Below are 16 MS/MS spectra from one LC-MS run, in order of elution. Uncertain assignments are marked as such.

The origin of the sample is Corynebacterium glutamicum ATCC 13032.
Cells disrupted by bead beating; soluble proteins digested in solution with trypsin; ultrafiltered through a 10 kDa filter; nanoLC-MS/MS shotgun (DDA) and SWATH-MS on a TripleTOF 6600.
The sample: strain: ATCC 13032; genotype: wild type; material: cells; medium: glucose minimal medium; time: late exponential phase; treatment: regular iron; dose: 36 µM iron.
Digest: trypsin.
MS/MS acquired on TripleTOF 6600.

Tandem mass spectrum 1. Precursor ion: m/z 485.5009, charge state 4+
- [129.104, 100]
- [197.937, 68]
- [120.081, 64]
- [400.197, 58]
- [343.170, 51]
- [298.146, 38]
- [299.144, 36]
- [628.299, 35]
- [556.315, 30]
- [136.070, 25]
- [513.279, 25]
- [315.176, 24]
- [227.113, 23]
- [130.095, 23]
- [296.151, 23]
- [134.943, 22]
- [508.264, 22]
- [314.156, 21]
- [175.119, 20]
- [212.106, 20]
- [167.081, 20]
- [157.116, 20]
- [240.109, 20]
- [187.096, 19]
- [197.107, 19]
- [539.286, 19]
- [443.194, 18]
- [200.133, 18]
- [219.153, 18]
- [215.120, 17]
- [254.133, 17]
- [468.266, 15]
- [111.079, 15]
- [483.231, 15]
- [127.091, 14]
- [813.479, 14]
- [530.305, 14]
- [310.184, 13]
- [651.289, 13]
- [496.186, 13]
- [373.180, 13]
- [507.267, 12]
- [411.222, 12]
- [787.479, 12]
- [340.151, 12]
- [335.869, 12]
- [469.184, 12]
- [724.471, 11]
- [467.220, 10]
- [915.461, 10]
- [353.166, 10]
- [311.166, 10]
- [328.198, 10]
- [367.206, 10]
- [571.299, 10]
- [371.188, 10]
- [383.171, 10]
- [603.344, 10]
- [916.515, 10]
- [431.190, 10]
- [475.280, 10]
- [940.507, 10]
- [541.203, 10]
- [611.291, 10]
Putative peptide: RGEGLDPNSPEAIEQAKK
ID confidence: strong, 90%
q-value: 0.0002
Measured neutral mass: 1937.974 Da
Peak identities:
129.104 → y_1-H2O
197.107 → b_2-NH3
315.176 → a_3
328.198 → int QAK
343.170 → b_3
383.171 → b_4-NH3
400.197 → b_4
411.222 → int PEAI
513.279 → b_5
603.344 → y_5
611.291 → b_6-NH3
628.299 → b_6
787.479 → y_7
916.515 → y_8

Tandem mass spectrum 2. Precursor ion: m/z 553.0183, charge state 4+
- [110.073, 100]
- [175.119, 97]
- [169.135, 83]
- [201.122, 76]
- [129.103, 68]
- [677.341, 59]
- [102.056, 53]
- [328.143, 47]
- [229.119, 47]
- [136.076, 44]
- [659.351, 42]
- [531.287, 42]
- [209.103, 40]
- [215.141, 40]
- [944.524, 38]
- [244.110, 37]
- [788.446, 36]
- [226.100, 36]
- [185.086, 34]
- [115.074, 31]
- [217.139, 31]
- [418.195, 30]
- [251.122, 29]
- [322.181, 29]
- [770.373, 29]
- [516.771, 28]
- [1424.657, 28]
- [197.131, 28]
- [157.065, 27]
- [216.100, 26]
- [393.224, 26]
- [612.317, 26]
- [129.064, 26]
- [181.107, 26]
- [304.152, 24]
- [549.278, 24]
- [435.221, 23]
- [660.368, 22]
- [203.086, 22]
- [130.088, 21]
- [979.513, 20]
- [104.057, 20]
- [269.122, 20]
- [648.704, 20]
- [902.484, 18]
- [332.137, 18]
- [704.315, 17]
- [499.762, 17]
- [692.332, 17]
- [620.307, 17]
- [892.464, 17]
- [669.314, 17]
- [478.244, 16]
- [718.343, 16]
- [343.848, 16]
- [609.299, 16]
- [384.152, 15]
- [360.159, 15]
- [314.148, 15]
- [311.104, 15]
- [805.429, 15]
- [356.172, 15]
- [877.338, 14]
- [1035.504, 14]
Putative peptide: LMAIHAHPDDESSKGAATMAR
ID confidence: strong, 90%
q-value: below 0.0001
Measured neutral mass: 2208.044 Da
Peak identities:
102.056 → Imm-E
110.073 → Imm-H
175.119 → y_1
217.139 → a_2
393.224 → int AIHA
478.244 → y_4
549.278 → y_5
620.307 → y_6
677.341 → y_7
805.429 → y_8
892.464 → y_9
979.513 → y_10

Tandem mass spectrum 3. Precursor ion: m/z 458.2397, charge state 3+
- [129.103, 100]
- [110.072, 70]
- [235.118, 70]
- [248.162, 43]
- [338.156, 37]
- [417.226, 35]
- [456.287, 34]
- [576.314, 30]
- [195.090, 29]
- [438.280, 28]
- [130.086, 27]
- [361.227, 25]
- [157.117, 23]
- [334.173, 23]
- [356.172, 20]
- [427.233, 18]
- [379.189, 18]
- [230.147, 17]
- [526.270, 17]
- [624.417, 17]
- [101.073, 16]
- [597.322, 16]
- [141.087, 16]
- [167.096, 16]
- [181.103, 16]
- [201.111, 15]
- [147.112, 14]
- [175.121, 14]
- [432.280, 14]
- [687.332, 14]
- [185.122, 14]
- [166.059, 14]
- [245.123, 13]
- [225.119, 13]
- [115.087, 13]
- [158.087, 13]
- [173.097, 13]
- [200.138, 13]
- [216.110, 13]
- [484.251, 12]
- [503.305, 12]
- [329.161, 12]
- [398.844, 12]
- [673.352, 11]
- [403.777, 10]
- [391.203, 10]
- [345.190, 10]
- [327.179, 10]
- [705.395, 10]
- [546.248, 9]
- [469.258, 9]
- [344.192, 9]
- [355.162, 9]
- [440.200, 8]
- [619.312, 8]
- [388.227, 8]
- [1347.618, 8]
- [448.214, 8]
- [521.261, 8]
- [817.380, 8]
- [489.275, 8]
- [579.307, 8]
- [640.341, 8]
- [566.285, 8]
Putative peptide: HAFIGAAESQVSR
ID confidence: strong, 90%
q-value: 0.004
Measured neutral mass: 1371.697 Da
Peak identities:
110.072 → Imm-H
175.121 → y_1
245.123 → y_2-NH3
338.156 → b_3-H2O
344.192 → y_3-NH3
356.172 → b_3
469.258 → b_4
489.275 → y_4
526.270 → b_5
576.314 → y_5
579.307 → b_6-H2O
597.322 → b_6
687.332 → y_6-H2O

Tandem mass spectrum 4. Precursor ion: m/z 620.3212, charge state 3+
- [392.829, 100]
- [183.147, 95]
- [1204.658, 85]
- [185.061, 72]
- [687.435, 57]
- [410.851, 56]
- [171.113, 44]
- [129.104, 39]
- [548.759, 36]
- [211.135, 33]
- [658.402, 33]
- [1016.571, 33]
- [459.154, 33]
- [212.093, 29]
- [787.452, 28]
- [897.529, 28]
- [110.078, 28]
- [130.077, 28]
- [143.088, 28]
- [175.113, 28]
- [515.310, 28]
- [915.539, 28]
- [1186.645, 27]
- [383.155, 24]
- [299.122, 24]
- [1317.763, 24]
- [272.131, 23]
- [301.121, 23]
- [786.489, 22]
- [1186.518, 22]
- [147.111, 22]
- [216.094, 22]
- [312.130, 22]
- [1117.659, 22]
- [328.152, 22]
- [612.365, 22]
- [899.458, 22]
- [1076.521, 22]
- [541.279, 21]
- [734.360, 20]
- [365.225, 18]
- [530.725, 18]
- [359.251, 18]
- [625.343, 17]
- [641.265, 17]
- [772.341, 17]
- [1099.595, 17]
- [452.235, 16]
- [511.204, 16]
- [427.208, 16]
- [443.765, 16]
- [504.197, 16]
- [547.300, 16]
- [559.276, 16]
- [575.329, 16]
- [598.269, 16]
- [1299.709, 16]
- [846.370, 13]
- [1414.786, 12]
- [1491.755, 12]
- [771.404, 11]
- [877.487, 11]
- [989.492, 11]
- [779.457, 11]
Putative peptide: DNSQPISTTEVGDRIVK
ID confidence: strong, 90%
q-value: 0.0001
Measured neutral mass: 1857.942 Da
Peak identities:
129.104 → y_1-H2O
147.111 → y_1
786.489 → y_7
897.529 → y_8-H2O
915.539 → y_8
1016.571 → y_9
1099.595 → y_10-H2O
1186.645 → y_11-H2O
1204.658 → y_11
1299.709 → y_12-H2O
1317.763 → y_12
1414.786 → y_13

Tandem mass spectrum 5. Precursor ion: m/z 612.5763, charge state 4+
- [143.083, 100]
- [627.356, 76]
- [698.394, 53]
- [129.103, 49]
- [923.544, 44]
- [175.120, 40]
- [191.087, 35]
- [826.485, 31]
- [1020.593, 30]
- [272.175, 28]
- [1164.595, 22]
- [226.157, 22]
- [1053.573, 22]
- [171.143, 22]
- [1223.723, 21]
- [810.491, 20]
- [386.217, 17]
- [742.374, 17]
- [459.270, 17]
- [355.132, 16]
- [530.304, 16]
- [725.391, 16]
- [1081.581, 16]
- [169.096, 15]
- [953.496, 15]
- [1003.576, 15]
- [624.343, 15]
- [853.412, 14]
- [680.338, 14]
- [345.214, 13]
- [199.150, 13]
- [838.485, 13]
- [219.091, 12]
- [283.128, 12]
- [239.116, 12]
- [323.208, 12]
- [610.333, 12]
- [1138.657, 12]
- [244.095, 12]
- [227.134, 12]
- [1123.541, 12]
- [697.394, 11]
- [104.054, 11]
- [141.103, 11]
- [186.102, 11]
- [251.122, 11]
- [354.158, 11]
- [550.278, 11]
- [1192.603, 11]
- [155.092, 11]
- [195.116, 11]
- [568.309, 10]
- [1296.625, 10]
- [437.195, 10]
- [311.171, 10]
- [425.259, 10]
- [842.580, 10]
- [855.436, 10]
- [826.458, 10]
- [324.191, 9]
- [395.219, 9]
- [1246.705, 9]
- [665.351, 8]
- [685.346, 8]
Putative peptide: SMQGADLTQRLPEPPKAPANGLR
ID confidence: strong, 90%
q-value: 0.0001
Measured neutral mass: 2446.276 Da
Peak identities:
104.054 → Imm-M
175.120 → y_1
191.087 → a_2
244.095 → int GAD
323.208 → int PPK
386.217 → int TQR
459.270 → y_4
530.304 → y_5
610.333 → y_6-NH3
627.356 → y_6
698.394 → y_7
826.485 → y_8
923.544 → y_9
1003.576 → y_10-NH3
1020.593 → y_10
1246.705 → y_12

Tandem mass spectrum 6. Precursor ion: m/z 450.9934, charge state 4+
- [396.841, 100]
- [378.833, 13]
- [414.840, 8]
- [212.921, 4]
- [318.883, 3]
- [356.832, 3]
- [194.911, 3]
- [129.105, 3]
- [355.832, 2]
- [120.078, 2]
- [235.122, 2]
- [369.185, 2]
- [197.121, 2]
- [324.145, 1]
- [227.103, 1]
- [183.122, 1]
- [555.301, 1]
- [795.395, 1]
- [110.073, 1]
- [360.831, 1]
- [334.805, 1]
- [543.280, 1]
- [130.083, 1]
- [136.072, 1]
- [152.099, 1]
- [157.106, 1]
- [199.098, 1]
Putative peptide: RPDGKTLDTLLSPEMK
ID confidence: weak, 60%
Measured neutral mass: 1799.944 Da
Peak identities:
369.185 → b_3

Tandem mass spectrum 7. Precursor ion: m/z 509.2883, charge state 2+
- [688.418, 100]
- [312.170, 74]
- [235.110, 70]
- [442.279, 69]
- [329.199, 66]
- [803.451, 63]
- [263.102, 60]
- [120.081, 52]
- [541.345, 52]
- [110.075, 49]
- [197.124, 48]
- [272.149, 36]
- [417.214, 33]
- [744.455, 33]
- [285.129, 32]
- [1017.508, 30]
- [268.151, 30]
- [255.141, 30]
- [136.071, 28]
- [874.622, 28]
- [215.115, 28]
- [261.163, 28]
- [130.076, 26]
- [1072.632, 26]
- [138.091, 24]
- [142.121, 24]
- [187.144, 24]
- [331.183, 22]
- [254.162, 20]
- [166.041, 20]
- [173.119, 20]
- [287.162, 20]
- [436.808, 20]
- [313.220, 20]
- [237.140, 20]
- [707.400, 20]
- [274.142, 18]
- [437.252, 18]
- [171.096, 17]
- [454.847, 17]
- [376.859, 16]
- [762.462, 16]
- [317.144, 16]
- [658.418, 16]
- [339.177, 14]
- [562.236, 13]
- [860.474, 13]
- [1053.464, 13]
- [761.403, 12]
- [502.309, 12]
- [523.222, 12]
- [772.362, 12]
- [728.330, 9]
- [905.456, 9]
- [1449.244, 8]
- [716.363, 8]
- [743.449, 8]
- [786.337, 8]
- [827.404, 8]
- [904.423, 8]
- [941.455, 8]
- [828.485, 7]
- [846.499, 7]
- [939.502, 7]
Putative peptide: LTDFVIPRG
ID confidence: very strong, 99%
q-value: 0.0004
Measured neutral mass: 1016.562 Da
Peak identities:
120.081 → Imm-F
187.144 → a_2
215.115 → y_2-NH3
312.170 → y_3-NH3
329.199 → y_3
442.279 → y_4
541.345 → y_5
688.418 → y_6
803.451 → y_7

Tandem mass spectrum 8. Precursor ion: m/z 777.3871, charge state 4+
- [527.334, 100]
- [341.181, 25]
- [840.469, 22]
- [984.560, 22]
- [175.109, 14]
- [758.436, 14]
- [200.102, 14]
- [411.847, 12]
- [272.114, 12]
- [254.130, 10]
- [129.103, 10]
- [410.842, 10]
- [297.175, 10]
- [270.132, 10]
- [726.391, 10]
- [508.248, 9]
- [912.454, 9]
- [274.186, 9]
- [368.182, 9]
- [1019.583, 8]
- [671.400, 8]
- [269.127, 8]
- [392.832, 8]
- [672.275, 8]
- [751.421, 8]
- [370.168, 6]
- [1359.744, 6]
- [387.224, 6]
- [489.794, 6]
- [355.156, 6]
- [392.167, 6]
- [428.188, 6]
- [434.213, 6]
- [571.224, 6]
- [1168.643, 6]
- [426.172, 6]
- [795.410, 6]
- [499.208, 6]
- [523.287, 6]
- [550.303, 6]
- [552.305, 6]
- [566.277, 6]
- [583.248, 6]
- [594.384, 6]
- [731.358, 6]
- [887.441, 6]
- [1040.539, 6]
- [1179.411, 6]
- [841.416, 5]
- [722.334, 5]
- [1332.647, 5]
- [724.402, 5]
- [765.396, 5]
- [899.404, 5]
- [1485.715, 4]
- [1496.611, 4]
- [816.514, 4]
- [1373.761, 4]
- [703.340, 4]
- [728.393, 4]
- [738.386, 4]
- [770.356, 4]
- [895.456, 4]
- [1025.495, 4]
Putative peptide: AQSVPKDPLAEMTGMTSGHKEAPTDPALAR
ID confidence: weak, 60%
Measured neutral mass: 3105.519 Da
Peak identities:
200.102 → b_2
269.127 → b_3-H2O
297.175 → b_6-H2O++
527.334 → y_5
726.391 → b_7
770.356 → b_15-NH3++
840.469 → y_8
841.416 → y_16++
1025.495 → b_20-NH3++
1040.539 → y_10
1168.643 → y_11

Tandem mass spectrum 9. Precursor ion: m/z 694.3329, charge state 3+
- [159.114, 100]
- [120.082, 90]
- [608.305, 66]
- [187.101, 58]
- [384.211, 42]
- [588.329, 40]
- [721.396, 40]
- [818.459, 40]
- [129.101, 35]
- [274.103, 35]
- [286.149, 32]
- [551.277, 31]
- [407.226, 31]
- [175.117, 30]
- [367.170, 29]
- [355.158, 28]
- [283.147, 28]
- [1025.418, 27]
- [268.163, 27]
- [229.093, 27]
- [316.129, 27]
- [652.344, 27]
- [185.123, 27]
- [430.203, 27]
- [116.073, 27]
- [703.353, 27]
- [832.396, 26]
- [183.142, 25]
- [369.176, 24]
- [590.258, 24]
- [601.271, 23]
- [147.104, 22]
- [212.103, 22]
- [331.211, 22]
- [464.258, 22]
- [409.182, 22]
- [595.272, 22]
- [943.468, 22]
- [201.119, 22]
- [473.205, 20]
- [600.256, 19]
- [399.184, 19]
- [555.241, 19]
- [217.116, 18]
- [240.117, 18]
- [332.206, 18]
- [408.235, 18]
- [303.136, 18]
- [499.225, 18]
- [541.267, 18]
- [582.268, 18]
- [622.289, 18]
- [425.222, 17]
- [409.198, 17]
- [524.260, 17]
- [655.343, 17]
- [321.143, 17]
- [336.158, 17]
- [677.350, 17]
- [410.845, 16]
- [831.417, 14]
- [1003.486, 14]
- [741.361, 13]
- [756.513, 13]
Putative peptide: SVVEADASGFDANPIGSGPYK
ID confidence: strong, 90%
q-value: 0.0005
Measured neutral mass: 2079.977 Da
Peak identities:
120.082 → Imm-F
129.101 → y_1-H2O
159.114 → a_2
268.163 → b_3-H2O
274.103 → int DAS
407.226 → y_3
464.258 → y_4
551.277 → y_5
601.271 → b_6
608.305 → y_6
721.396 → y_7

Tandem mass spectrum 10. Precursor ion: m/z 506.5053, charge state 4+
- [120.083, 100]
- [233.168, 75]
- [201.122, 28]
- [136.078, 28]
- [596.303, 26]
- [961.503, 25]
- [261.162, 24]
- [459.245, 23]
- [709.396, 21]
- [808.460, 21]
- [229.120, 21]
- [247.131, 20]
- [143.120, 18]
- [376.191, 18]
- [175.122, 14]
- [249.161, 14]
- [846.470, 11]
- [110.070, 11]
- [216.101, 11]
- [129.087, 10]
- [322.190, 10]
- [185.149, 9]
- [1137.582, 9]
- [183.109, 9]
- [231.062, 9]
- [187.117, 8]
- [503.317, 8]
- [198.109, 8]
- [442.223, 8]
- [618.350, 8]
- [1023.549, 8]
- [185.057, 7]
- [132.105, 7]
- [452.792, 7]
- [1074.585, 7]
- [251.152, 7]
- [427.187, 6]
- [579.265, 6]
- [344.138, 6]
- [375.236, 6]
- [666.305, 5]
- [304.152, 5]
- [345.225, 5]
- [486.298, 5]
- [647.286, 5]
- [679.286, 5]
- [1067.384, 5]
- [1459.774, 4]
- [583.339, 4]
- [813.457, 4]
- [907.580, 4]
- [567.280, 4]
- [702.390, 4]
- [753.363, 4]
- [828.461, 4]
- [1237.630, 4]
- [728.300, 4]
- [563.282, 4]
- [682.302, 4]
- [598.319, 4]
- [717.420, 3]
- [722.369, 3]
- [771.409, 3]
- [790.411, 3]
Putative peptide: GALSQSGGDIDDVVLHHFR
ID confidence: strong, 90%
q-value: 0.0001
Measured neutral mass: 2021.992 Da
Peak identities:
110.070 → Imm-H
120.083 → Imm-F
175.122 → y_1
322.190 → y_2
442.223 → y_3-NH3
459.245 → y_3
596.303 → y_4
709.396 → y_5
808.460 → y_6
1137.582 → y_9

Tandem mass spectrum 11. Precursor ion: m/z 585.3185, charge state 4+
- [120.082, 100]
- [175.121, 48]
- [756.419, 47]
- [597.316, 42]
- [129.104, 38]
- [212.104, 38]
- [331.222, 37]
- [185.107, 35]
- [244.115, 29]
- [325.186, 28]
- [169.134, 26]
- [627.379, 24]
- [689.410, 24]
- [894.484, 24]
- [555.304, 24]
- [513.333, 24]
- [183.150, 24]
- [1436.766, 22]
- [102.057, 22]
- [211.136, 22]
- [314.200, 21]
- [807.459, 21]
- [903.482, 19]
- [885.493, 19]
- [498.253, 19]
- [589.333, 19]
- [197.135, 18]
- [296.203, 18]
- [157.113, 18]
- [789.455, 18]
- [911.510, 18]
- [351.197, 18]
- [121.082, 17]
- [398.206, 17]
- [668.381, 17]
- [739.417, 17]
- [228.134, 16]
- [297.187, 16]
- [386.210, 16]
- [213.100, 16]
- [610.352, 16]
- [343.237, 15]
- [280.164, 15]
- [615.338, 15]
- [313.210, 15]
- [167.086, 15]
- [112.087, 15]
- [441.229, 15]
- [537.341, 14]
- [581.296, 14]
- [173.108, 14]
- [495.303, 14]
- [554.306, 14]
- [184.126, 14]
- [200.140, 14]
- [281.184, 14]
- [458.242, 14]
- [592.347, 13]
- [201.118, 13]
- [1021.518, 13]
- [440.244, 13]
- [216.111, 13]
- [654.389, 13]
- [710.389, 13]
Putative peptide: KLTGINEFPNLAESPLPADRR
ID confidence: strong, 90%
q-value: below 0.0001
Measured neutral mass: 2337.245 Da
Peak identities:
102.057 → Imm-E
112.087 → Imm-R-NH3
120.082 → Imm-F
175.121 → y_1
313.210 → y_2-H2O
314.200 → b_6++
325.186 → int PNL
331.222 → y_2
343.237 → b_3
513.333 → b_5
597.316 → y_5-NH3
610.352 → b_6-NH3
627.379 → b_6
710.389 → y_6-NH3
756.419 → b_7
807.459 → y_7-NH3
885.493 → b_8-H2O
894.484 → y_8-NH3
903.482 → b_8
911.510 → y_8

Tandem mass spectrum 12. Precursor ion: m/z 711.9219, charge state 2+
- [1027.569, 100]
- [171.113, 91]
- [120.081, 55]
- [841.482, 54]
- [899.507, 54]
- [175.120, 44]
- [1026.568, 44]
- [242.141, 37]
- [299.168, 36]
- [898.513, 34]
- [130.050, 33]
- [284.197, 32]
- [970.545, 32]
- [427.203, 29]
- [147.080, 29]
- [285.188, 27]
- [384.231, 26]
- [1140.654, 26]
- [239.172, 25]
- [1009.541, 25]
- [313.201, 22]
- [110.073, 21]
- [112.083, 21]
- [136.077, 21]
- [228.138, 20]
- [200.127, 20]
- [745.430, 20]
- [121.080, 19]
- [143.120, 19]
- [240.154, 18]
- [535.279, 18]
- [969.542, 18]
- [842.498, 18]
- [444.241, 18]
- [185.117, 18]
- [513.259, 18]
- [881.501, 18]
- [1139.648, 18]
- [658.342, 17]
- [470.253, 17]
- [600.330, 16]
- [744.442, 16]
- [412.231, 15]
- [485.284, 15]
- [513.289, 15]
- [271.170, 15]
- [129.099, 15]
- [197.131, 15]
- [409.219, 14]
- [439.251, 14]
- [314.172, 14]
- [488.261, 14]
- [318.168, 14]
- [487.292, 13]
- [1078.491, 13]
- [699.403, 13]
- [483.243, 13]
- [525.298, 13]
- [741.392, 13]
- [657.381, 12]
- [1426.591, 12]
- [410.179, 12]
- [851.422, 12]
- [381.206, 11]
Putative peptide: VAIIGAGPSGIAQLR
ID confidence: very strong, 99%
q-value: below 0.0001
Measured neutral mass: 1421.829 Da
Peak identities:
143.120 → a_2
171.113 → b_2
175.120 → y_1
284.197 → b_3
485.284 → y_10++
487.292 → y_4
744.442 → y_7
841.482 → y_8
881.501 → y_9-NH3
898.513 → y_9
969.542 → y_10
1009.541 → y_11-NH3
1026.568 → y_11
1139.648 → y_12

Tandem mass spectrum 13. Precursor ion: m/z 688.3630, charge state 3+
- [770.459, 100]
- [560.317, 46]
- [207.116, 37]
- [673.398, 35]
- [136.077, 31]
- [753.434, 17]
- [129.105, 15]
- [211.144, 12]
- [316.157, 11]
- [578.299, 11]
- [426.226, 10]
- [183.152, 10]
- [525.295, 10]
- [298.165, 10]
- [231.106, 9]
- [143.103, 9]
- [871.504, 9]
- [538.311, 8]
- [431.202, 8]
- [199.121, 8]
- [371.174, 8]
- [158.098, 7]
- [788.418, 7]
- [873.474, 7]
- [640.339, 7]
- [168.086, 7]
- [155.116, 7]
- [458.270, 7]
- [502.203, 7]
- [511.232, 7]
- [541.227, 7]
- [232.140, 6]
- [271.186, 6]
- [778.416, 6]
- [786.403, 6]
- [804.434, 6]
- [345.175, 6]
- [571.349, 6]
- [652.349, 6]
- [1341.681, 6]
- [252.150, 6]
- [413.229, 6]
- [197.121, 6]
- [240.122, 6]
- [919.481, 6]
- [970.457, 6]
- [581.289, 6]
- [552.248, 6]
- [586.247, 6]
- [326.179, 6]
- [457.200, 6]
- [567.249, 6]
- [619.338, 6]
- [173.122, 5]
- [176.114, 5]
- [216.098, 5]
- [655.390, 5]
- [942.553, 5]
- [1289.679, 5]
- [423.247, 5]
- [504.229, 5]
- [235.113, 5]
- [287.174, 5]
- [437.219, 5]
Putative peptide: AYTGKGISLDDATPLSQLGR
ID confidence: strong, 90%
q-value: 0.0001
Measured neutral mass: 2062.067 Da
Peak identities:
136.077 → Imm-Y
183.152 → int PL-CO
207.116 → a_2
211.144 → int PL
216.098 → int SQ
232.140 → y_2
235.113 → b_2
287.174 → int TGK
560.317 → y_5
578.299 → b_6
655.390 → y_6-H2O
673.398 → y_6
753.434 → y_7-NH3
770.459 → y_7
778.416 → b_8
871.504 → y_8
873.474 → b_9-H2O
942.553 → y_9

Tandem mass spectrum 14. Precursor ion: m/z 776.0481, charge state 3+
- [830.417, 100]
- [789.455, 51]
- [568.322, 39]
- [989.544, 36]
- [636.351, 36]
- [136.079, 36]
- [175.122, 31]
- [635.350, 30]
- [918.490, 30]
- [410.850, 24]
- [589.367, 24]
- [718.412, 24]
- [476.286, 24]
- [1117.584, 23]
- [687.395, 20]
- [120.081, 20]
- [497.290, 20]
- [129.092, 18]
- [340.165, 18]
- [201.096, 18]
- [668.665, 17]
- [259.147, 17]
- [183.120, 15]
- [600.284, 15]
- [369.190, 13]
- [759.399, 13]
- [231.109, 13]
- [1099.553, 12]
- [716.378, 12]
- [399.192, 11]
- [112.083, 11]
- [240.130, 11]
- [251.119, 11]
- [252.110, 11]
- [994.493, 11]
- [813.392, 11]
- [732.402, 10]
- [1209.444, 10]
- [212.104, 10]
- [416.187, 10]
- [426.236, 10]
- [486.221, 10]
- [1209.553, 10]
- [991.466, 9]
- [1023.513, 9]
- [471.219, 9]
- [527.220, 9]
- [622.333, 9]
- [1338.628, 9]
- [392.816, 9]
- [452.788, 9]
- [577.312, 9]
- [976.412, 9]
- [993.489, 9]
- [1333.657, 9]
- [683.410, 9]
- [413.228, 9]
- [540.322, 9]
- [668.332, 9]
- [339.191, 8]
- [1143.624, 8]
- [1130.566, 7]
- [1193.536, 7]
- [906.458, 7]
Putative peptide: RTPAAAFDYTDGAAEAELSITR
ID confidence: very strong, 99%
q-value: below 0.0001
Measured neutral mass: 2325.122 Da
Peak identities:
120.081 → Imm-F
136.079 → Imm-Y
476.286 → y_4
497.290 → b_5
568.322 → b_6
589.367 → y_5
718.412 → y_6
789.455 → y_7
813.392 → b_8-NH3
830.417 → b_8
918.490 → y_8
989.544 → y_9
993.489 → b_9
994.493 → b_9 isotope
1117.584 → y_11
1209.553 → b_11
1333.657 → y_13

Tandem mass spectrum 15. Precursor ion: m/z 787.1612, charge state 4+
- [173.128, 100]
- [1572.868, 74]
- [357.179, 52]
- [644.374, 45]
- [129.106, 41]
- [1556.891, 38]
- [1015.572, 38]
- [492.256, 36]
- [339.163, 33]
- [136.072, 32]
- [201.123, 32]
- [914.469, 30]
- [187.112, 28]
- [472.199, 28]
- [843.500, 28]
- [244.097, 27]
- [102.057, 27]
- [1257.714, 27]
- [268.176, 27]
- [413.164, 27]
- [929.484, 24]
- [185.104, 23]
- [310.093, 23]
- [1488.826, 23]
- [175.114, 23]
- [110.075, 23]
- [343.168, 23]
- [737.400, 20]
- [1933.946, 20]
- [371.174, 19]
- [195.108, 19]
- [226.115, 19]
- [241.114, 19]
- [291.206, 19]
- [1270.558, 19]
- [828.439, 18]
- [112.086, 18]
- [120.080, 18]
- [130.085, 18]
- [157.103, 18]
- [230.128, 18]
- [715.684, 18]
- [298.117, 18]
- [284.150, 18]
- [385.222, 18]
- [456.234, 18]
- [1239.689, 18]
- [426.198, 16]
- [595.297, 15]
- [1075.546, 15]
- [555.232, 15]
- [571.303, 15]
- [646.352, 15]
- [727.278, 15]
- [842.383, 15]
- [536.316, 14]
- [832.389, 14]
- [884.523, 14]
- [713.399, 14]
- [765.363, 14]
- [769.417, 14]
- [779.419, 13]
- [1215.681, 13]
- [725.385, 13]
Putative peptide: TVTTVNGQEESSTVINEVEITAAKPATISR
ID confidence: weak, 60%
Measured neutral mass: 3144.616 Da
Peak identities:
112.086 → Imm-R-NH3
173.128 → a_2
201.123 → b_2
230.128 → y_4-NH3++
644.374 → y_6
843.500 → y_8
1015.572 → y_10
1239.689 → y_12-H2O
1257.714 → y_12

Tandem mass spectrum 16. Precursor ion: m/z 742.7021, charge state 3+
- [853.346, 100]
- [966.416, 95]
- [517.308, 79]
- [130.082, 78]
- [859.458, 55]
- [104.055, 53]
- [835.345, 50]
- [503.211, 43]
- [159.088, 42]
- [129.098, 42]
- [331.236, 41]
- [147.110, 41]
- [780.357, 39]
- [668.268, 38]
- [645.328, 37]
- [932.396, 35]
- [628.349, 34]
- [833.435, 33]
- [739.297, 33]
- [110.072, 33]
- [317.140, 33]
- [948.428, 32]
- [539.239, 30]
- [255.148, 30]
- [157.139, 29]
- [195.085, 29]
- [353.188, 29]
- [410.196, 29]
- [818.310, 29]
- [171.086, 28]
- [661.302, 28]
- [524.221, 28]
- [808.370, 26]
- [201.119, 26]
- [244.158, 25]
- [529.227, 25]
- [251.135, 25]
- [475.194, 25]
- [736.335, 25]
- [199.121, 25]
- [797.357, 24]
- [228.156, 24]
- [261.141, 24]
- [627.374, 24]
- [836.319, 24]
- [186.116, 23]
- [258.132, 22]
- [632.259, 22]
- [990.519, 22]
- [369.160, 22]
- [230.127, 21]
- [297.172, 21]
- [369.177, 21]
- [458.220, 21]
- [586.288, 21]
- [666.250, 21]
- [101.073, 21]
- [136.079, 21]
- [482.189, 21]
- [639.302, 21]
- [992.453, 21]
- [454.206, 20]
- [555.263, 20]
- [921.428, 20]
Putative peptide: GEGTGHEANILASGVGMQWALK
ID confidence: strong, 90%
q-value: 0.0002
Measured neutral mass: 2225.084 Da
Peak identities:
104.055 → Imm-M
110.072 → Imm-H
147.110 → y_1
331.236 → y_3
517.308 → y_4
628.349 → y_5-NH3
639.302 → b_14-NH3++
668.268 → b_7
739.297 → b_8
833.435 → y_7
835.345 → b_9-H2O
836.319 → b_9-NH3
853.346 → b_9
948.428 → b_19++
966.416 → b_10